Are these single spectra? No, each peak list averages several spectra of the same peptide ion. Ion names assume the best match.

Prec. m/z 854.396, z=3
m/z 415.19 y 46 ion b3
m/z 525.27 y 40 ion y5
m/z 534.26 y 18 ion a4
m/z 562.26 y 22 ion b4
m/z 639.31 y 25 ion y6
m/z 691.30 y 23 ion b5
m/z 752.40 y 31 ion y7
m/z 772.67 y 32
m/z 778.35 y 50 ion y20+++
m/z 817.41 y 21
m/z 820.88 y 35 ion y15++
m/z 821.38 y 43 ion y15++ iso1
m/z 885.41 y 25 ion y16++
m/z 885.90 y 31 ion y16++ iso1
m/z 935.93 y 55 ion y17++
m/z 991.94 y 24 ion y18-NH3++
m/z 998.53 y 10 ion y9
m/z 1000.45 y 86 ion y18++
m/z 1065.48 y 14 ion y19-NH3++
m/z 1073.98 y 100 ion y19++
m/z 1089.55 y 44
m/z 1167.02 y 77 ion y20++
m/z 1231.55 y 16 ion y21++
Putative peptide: VEWFETEGEDHGFFVLNPGSHK, secure, 99%
Mods: none; Chemical formula: C118H161N29O36; Calculated monoisotopic mass: 2560.1659 Da; Share of listed intensity explained: 89%; Backbone bonds with an ion: 11 of 21; Order not shown by the fragments: G8-F13, F14-V15, P18-K22

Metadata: Material from Zea mays was analysed. Note that fragmentation was by CID.